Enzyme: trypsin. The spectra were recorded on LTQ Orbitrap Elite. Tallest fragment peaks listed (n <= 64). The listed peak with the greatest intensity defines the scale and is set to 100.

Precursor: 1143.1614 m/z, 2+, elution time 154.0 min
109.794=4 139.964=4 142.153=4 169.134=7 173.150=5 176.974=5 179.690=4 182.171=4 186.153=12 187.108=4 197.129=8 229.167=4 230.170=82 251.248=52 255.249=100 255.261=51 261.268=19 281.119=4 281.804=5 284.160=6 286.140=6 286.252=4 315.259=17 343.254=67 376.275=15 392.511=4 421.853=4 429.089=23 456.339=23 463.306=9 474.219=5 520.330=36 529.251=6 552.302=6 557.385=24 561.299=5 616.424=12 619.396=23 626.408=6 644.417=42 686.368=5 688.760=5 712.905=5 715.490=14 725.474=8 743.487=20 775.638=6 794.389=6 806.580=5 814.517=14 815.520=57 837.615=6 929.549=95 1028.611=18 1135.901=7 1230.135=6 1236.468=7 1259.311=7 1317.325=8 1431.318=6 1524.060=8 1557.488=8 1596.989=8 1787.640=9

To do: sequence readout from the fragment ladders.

The precursor at m/z 1143.1614 with charge 2+ has a neutral mass of 2284.308 Da.

Take water plus a proton (19.018) as the start and read the y series from the C-terminus:
y1 376.275: +357.257 = K(+229.16)
y2 463.306: +87.031 = S
y3 520.330: +57.024 = G
y4 619.396: +99.066 = V
y6 815.520: +196.124 = a mass that would fit P + V
Whole peptide (MH+) minus the last y ion: 1469.80 = a stretch that the mass alone does not identify

b series, read from the N-terminus, beginning at a proton (1.007):
b1 343.254: +342.247 = L/I with the terminal +229.16
b2 456.339: +113.085 = L/I
b3 557.385: +101.046 = T
b4 644.417: +87.032 = S
b5 743.487: +99.070 = V
b6 814.517: +71.030 = A
b7 929.549: +115.032 = D
b8 1028.611: +99.062 = V

Given the precursor mass, the b ion at 1028.611 and the y ion at 815.520 break bonds that are 442.19 apart: a stretch that the mass alone does not identify

That gives [+229.1629]-LLTSVADV(442.19 Da)(196.124 Da)VGSK[+229.1629]; these steps do not settle the rest. Mass does not tell L from I, so L stands for either.

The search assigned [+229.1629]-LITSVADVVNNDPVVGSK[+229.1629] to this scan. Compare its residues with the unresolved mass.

VNND accounts for the 442.19 gap (calc. 442.181).
PV accounts for the 196.124 gap (calc. 196.121).
The whole peptide comes to 2284.304 Da, against 2284.308 measured.

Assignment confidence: 99%
What each peak is:
- 376.275: y1
- 463.306: y2
- 520.330: y3
- 619.396: y4
- 815.520: y6
- 343.254: b1
- 456.339: b2
- 557.385: b3
- 644.417: b4
- 743.487: b5
- 814.517: b6
- 929.549: b7
- 1028.611: b8
- 626.408: b4-H2O
- 725.474: b5-H2O
- 315.259: a1
- 616.424: a4
- 715.490: a5
- 169.134: internal-PV-CO
- 187.108: internal-SV
- 197.129: internal-PV
- 286.140: internal-VAD
- 230.170: intact tag